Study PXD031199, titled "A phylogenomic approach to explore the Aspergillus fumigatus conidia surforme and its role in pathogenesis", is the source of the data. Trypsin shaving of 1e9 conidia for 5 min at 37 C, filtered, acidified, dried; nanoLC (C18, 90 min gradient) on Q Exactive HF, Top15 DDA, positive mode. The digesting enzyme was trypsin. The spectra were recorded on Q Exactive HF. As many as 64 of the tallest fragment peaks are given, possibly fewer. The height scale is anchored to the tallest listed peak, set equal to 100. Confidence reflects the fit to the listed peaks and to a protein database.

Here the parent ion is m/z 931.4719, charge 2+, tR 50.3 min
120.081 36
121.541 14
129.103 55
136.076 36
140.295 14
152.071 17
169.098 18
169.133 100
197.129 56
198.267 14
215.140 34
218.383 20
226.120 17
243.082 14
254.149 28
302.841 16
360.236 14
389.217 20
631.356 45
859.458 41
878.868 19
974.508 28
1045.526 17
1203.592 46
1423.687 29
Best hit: EIPVGYSAADIDTNRLQ (confidence 90%)
Modified residues: none; Precursor error: +4.0 ppm; Bond coverage: 6 of 16; Measured neutral mass: 1860.929 Da; Order taken from the database: E1-V4, G5-Y6, S7-A8, I11-D12, T13-Q17
Fragment ions: {"136.076": "imm(Y)", "215.140": "a2+", "254.149": "PVG internal", "631.356": "y5+", "859.458": "y7+", "974.508": "y8+", "1045.526": "y9+", "1203.592": "y11+", "1423.687": "y13+"}